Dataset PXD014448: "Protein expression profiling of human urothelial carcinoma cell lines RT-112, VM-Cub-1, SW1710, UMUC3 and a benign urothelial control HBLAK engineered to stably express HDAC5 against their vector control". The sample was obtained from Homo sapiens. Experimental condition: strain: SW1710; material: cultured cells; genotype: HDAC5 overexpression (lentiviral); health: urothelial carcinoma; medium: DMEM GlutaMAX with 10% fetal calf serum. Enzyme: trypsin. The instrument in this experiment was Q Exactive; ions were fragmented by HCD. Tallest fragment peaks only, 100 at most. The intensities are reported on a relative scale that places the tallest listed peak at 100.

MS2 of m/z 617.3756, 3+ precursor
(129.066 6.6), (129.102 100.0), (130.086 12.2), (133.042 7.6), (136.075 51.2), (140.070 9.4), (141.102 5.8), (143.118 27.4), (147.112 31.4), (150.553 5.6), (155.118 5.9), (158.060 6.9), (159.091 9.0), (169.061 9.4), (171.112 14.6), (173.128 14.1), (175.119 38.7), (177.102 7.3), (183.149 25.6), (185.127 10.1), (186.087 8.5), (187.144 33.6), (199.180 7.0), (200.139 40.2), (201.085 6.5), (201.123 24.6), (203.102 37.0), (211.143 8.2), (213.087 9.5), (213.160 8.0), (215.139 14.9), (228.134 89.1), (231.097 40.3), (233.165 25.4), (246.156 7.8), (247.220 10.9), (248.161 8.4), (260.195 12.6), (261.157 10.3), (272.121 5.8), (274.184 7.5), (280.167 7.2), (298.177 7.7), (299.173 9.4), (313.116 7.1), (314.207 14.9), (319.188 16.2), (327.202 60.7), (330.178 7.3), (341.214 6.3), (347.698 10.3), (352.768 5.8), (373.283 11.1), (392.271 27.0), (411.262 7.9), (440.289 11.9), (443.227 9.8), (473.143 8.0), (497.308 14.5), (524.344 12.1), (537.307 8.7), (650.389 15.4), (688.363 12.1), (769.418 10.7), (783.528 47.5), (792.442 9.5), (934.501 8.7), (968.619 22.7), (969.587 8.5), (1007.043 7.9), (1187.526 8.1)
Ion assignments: 147.11 = y(1) +K; 260.20 = y(2) +L; 373.28 = y(3) +L; 187.14 = y(3)²⁺; 783.53 = y(7); 392.27 = y(7)²⁺; 968.62 = y(9) +GQ; 228.13 = b(2) +(cam)-VA; 327.20 = b(3) +V; 440.29 = b(4) +L; 497.31 = b(5) +G; 769.42 = b(9); 130.09 = y(1)-NH3; 129.10 = a(1); 200.14 = a(2); 129.07 = int GA; 143.12 = int AV-CO; 171.11 = int AV; 173.13 = int LS-CO; 183.15 = int PL-CO; 186.09 = int GQ; 201.12 = int LS; 211.14 = int PL; 213.16 = int VL; 280.17 = int PLS-H2O; 298.18 = int PLS; 299.17 = int IGQ; 314.21 = int LSL; 411.26 = int PLSL; 524.34 = int PLSLL
Peptide: (cam)-VAVLGASGGIGQPLSLLLK
Estimated confidence: fair
Also possible: none
Observed mass: 1849.105 Da